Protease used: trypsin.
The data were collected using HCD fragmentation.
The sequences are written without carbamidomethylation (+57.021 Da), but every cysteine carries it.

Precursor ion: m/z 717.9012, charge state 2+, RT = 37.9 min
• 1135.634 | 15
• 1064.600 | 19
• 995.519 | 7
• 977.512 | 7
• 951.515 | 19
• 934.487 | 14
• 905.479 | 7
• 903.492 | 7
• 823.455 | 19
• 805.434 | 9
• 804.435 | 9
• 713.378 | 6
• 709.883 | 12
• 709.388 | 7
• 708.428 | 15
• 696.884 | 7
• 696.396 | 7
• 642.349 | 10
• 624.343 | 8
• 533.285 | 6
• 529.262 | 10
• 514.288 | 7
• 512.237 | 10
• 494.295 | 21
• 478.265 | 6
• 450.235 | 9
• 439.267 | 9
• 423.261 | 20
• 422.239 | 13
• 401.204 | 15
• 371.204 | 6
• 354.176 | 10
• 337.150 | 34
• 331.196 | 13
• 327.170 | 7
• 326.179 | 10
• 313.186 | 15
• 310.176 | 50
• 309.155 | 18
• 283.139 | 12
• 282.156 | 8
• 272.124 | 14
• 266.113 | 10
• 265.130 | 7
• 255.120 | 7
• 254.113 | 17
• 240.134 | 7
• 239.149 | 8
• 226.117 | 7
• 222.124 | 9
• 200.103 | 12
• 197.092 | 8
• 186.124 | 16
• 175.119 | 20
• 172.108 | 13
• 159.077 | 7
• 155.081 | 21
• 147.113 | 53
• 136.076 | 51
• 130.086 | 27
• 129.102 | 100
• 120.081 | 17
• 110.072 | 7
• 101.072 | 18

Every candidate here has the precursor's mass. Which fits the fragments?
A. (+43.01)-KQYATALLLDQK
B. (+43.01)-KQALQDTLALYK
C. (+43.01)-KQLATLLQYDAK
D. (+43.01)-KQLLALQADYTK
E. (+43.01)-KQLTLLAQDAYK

The answer is B, (+43.01)-KQALQDTLALYK. Series b and y, matched ions: 3 for A, 11 for B, 4 for C, 3 for D and 4 for E.

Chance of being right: 99%
Peak identities: 129.102 y1-H2O, 147.113 y1, 136.076 immonium Y, 310.176 y2, 130.086 y1-NH3, 494.295 y4, 423.261 y3, 951.515 y8, 1064.600 y9, 823.455 y7, 101.072 immonium Q, 1135.634 y10, 401.204 internal DTLA, 313.186 internal QAL, 708.428 y6, 934.487 y8-NH3, 172.108 b1, 200.103 internal QA, 283.139 b2-NH3, 354.176 b3-NH3, 282.156 b2-H2O, 709.388 prec-NH3^2+, 995.519 b9-NH3, 371.204 b3